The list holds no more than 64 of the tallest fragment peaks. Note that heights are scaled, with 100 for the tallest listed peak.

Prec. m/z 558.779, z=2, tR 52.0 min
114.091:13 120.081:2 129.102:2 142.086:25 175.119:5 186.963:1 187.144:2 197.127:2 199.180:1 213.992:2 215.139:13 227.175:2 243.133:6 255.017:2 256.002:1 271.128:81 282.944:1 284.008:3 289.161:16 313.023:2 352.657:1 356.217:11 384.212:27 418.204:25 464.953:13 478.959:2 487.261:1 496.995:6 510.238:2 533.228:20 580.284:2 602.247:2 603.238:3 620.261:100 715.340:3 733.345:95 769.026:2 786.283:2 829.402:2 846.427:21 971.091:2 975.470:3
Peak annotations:
175.119 y1
289.161 y2
418.204 y3
533.228 y4
620.261 y5
733.345 y6
846.427 y7
975.470 y8
142.086 b1
271.128 b2
384.212 b3
602.247 y5-H2O
603.238 y5-NH3
715.340 y6-H2O
829.402 y7-NH3
114.091 a1
243.133 a2
356.217 a3
199.180 int IL-CO
227.175 int IL
Interpretation: [+42.0106]-VEILSDENR
Confidence: 0.99
Modified residues: acetylation on the N-terminus | Share of listed intensity explained: 88% | Bond coverage: 8 of 8 | Protein match: Angiomotin (AMOT, Q4VCS5) | Protein positions: 438-446 | Stretches of unproven order: none

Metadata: Sample species: Homo sapiens. MS/MS fragmentation: HCD.